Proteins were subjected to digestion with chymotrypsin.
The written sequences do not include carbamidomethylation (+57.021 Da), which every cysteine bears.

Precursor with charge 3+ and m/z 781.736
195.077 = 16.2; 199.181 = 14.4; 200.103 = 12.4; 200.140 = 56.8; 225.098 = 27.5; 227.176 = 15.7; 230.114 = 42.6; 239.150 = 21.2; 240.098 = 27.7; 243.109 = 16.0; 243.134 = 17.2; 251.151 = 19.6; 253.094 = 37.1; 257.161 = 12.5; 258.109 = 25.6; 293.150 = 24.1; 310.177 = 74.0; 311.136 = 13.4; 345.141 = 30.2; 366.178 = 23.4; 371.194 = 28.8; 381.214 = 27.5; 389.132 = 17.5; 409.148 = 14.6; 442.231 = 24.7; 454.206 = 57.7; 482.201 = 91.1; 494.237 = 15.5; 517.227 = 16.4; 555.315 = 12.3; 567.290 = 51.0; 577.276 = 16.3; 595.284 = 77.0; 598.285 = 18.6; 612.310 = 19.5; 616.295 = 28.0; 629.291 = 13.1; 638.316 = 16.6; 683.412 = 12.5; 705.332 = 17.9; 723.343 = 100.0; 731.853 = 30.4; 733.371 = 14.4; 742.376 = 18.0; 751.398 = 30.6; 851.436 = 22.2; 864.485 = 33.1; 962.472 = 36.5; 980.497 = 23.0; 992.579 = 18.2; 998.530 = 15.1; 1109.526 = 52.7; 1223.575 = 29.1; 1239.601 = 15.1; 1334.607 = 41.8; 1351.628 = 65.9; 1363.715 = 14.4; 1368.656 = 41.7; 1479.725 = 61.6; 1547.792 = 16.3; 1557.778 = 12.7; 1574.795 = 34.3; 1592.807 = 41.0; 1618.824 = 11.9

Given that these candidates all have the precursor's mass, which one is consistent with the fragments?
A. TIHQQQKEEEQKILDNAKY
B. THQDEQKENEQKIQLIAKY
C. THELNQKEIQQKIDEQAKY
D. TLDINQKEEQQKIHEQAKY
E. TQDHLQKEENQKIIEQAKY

The answer is E.

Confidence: high, 99%
Annotation: 199.181 (internal II-CO) | 200.103 (internal QA) | 200.140 (internal AK) | 225.098 (internal DH-CO) | 227.176 (internal II) | 230.114 (b2) | 240.098 (internal EQ-H2O) | 243.109 (internal NQ) | 243.134 (internal IE) | 251.151 (internal HL) | 253.094 (internal DH) | 257.161 (internal QK) | 258.109 (internal EQ) | 293.150 (y2-NH3) | 310.177 (y2) | 345.141 (b3) | 366.178 (internal DHL) | 371.194 (internal IEQ) | 381.214 (y3) | 442.231 (internal IEQA) | 454.206 (a4) | 482.201 (b4) | 494.237 (internal QDHL) | 567.290 (a5) | 577.276 (b5-H2O) | 595.284 (b5) | 638.316 (y5) | 705.332 (b6-H2O) | 723.343 (b6) | 731.853 (b12-NH3++) | 751.398 (y6) | 851.436 (b7) | 864.485 (y7) | 962.472 (b8-H2O) | 992.579 (y8) | 1109.526 (b9) | 1223.575 (b10) | 1334.607 (b11-NH3) | 1351.628 (b11) | 1363.715 (y11) | 1479.725 (b12) | 1574.795 (b13-H2O) | 1592.807 (b13)